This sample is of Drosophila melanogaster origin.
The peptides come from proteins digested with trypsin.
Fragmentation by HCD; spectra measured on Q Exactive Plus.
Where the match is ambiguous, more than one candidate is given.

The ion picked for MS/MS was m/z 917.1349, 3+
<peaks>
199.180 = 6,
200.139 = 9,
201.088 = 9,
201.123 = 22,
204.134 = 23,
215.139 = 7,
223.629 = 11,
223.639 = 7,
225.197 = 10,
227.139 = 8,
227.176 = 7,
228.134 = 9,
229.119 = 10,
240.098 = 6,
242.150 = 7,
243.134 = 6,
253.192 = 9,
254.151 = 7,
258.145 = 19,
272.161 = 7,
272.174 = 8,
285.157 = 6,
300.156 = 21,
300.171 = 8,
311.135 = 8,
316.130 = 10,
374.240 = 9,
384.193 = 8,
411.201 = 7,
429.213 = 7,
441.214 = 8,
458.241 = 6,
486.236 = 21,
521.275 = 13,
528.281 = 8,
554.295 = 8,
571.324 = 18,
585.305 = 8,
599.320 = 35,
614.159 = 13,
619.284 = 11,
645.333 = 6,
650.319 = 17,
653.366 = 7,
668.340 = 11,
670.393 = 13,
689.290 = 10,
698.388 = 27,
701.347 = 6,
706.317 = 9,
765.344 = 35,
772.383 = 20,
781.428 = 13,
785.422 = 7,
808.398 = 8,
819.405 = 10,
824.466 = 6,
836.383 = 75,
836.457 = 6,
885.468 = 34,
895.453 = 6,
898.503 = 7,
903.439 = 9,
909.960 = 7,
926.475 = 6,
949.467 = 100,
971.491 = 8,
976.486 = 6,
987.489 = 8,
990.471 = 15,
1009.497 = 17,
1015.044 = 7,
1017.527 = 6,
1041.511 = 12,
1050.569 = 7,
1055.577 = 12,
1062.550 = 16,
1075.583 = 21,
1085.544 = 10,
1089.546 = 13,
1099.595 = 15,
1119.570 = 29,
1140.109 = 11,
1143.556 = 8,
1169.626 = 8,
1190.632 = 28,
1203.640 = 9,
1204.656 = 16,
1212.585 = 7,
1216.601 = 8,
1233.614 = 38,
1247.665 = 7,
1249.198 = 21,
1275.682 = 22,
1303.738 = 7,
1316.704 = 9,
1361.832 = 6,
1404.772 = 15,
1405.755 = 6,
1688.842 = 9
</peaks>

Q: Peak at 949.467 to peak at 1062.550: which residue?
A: The difference is 113.083, which corresponds to leucine or isoleucine (L/I), residue mass 113.084.

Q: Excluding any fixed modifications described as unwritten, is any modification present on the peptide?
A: Yes, oxidation on M21.

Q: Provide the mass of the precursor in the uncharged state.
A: The m/z less the proton mass (1.00728), all multiplied by 3, is 2748.383 Da.

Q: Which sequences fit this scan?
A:
1. GLEWLVSLYNNNLNGILADEM(+15.99)GLGK: confident

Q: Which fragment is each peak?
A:
| m/z | ion |
|---|---|
| 204.134 | y2 |
| 374.240 | y4 |
| 521.275 | y5 |
| 650.319 | y6 |
| 765.344 | y7 |
| 836.383 | y8 |
| 949.467 | y9 |
| 1062.550 | y10 |
| 1119.570 | y11 |
| 1233.614 | y12 |
| 1688.842 | y16 |
| 300.156 | b3 |
| 486.236 | b4 |
| 599.320 | b5 |
| 698.388 | b6 |
| 785.422 | b7 |
| 898.503 | b8 |
| 701.347 | y7-64 |
| 772.383 | y8-64 |
| 885.468 | y9-64 |
| 1055.577 | y11-64 |
| 272.161 | a3 |
| 458.241 | a4 |
| 571.324 | a5 |
| 670.393 | a6 |
| 228.134 | internal GLG |
| 285.157 | internal LNG |
| 411.201 | internal LEW-18 |
| 429.213 | internal LEW |
| 528.281 | internal EWLV |

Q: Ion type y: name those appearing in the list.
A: y2, y4, y5, y6, y7, y8, y9, y10, y11, y12 and y16.

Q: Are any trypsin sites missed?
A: None were missed.